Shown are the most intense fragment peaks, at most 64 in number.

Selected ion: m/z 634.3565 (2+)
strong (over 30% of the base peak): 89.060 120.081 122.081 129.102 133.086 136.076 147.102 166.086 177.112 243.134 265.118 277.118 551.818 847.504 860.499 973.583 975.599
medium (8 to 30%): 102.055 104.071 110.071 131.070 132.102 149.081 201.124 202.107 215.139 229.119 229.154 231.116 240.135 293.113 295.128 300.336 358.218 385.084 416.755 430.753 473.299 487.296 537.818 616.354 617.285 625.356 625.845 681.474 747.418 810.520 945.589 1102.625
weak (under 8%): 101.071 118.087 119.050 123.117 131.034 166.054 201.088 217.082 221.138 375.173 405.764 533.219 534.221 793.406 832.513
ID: YEKGRLIIEF
Reliability: high
Calculated monoisotopic mass: 1266.6972 Da
Bond coverage: 6 of 9
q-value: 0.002
Measured neutral mass: 1266.698 Da
What each peak is: {"y1+": 166.086, "y2+": 295.128, "y7+": 847.504, "y8+": 975.599, "b2+": 293.113, "b6+": 747.418, "b7+": 860.499, "b7++": 430.753, "b8+": 973.583, "b8++": 487.296, "b9+": 1102.625, "b9++": 551.818, "y2-H2O+": 277.118, "a2+": 265.118, "a8+": 945.589, "precursor-H2O++": 625.356, "precursor-NH3++": 625.845, "internal-IE-CO": 215.139, "internal-IE": 243.134, "E immonium": 102.055, "F immonium": 120.081, "Y immonium": 136.076}

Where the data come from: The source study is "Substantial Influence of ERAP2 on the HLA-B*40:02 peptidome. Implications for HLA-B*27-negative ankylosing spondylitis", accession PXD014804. This one is from Homo sapiens. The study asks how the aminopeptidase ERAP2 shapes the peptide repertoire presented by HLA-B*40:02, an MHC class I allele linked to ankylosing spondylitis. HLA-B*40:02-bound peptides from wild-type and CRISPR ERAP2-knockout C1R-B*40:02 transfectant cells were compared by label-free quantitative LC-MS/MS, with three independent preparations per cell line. HLA class I peptides immunopurified from 1x10^9 cells with W6/32 antibody, eluted with 1% TFA, 5 kDa filtered; Reprosil C18-Aqua capillary column, 180 min 7-40% acetonitrile gradient, Q Exactive Plus data-dependent MS/MS. Experimental condition: strain: HMy2.C1R transfected with HLA-B*40:02; material: B lymphoblastoid cells; extract: HLA class I-bound peptides (W6/32 immunoaffinity, acid elution). Enzyme field: none; sample not digested. How were the ions fragmented? By HCD.